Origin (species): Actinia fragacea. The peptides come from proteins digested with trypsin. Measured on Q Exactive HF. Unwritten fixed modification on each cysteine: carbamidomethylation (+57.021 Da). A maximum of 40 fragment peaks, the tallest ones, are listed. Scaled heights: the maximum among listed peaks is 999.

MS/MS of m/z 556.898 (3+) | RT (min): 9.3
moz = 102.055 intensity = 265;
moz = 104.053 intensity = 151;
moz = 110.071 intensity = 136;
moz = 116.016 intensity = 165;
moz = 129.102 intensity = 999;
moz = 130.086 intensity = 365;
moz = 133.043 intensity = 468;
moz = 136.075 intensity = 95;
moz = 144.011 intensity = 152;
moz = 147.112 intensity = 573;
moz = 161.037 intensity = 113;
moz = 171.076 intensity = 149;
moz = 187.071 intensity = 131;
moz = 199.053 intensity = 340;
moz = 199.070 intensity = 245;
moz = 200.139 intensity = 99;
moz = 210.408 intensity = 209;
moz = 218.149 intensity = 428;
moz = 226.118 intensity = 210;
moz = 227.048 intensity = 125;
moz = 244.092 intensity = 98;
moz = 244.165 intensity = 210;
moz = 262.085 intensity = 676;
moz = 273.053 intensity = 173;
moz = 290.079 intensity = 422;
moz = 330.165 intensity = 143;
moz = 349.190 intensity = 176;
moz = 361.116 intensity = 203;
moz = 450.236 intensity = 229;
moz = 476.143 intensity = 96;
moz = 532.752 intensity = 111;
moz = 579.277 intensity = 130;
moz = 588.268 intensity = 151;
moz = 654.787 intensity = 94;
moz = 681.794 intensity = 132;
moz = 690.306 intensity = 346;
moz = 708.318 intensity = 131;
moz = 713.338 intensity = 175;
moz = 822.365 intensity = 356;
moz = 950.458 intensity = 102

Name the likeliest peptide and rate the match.
CEADENKNEETMAK [0.99]

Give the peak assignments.
immonium E 102.055 | immonium M 104.053 | y1-18 129.102 | y1-17 130.086 | a1 133.043 | y1 147.112 | int(AD) 187.071 | y2-18 200.139 | y2 218.149 | int(EN) 244.092 | a2 262.085 | b2 290.079 | y3 349.190 | b3 361.116 | y4 450.236 | b4 476.143 | y9^2 532.752 | y5 579.277 | y10-18^2 588.268 | y11^2 654.787 | y12-17^2 681.794 | y12^2 690.306 | y6 708.318 | y7 822.365 | y8 950.458

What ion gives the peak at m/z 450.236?
m/z 450.236 is y4: the last 4 residues (TMAK), charge 1+.